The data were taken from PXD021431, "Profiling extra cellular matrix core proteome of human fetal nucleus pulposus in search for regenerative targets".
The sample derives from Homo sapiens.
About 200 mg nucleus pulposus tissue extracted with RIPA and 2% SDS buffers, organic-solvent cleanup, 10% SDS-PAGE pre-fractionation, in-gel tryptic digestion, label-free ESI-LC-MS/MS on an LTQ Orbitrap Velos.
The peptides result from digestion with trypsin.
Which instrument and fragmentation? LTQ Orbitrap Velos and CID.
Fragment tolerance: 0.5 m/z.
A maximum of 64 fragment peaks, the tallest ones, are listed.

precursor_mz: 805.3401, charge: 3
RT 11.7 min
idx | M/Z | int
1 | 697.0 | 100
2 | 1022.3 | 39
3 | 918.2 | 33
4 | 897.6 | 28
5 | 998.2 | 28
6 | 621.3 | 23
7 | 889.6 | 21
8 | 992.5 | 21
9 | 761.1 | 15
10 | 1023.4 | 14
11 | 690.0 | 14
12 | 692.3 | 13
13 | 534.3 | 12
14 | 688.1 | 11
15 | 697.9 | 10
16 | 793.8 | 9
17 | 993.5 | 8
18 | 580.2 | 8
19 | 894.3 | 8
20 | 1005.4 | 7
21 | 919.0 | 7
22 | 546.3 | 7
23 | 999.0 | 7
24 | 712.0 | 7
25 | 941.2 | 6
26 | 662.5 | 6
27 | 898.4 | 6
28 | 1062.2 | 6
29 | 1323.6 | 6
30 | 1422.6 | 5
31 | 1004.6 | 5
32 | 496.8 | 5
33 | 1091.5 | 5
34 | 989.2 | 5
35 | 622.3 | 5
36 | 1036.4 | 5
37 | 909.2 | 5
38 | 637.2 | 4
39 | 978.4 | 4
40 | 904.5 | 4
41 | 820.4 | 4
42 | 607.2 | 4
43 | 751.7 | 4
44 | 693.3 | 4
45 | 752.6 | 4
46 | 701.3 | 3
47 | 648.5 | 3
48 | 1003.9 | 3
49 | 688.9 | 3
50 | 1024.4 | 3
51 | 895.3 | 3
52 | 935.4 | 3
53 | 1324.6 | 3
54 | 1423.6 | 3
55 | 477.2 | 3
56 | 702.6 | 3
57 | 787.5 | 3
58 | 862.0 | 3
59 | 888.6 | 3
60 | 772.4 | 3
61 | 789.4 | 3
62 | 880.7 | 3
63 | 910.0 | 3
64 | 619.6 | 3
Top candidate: GSFQC[Carbamidomethyl]GPC[Carbamidomethyl]QPGFVGDQASGC[Propionamide]QR (likely)
Fragment assignments: 477.2 y3, 534.3 y4, 621.3 y5, 692.3 y6, 820.4 y7, 935.4 y8, 992.5 y9, 496.8 y9^2, 1091.5 y10, 648.5 y12^2, 697.0 y13^2, 761.1 y14^2, 889.6 y16^2, 918.2 y17^2, 998.2 y18^2, 580.2 b5, 637.2 b6, 894.3 b8, 1022.3 b9, 1323.6 b12, 1422.6 b13, 712.0 b13^2, 862.0 b16^2, 897.6 b17^2, 688.1 y13-H2O^2, 622.3 y5 isotope, 693.3 y6 isotope, 895.3 b8 isotope, 993.5 y9 isotope, 1023.4 b9 isotope, 1324.6 b12 isotope, 1423.6 b13 isotope